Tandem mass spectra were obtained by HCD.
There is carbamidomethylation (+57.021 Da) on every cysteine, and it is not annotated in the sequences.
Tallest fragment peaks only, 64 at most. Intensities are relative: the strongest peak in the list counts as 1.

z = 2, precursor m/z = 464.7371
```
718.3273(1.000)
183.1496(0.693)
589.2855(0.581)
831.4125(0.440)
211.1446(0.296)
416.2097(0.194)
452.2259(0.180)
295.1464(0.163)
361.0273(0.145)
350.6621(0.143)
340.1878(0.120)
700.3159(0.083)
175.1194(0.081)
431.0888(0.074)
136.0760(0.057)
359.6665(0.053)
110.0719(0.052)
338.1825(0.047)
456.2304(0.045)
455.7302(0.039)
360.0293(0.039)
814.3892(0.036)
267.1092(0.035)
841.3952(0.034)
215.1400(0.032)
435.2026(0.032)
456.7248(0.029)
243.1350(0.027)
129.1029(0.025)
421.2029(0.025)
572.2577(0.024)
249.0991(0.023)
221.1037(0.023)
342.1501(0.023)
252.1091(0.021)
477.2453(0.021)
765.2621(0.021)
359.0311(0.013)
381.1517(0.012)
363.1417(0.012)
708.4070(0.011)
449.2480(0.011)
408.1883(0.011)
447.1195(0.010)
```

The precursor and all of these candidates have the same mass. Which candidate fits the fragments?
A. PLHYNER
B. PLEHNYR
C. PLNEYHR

Choice B, PLEHNYR. Compare the matched b and y ions: 6 for A, 12 for B and 6 for C.

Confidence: 0.99
Interpreted peaks: y5+ = 718.3273 | a2+ = 183.1496 | y4+ = 589.2855 | y6+ = 831.4125 | b2+ = 211.1446 | y6++ = 416.2097 | y3+ = 452.2259 | y4++ = 295.1464 | y5-H2O++ = 350.6621 | b3+ = 340.1878 | y5-H2O+ = 700.3159 | y1+ = 175.1194 | imm(Y) = 136.0760 | y5++ = 359.6665 | imm(H) = 110.0719 | y2+ = 338.1825 | prec-H2O++ M+1 = 456.2304 | prec-H2O++ = 455.7302 | y6-NH3+ = 814.3892 | internal-EH = 267.1092 | internal-LE-CO = 215.1400 | y3-NH3+ = 435.2026 | internal-LE = 243.1350 | y4-NH3+ = 572.2577 | internal-EH-H2O = 249.0991 | internal-HN = 252.1091 | b4+ = 477.2453 | internal-EHN = 381.1517 | internal-EHN-H2O = 363.1417 | a4+ = 449.2480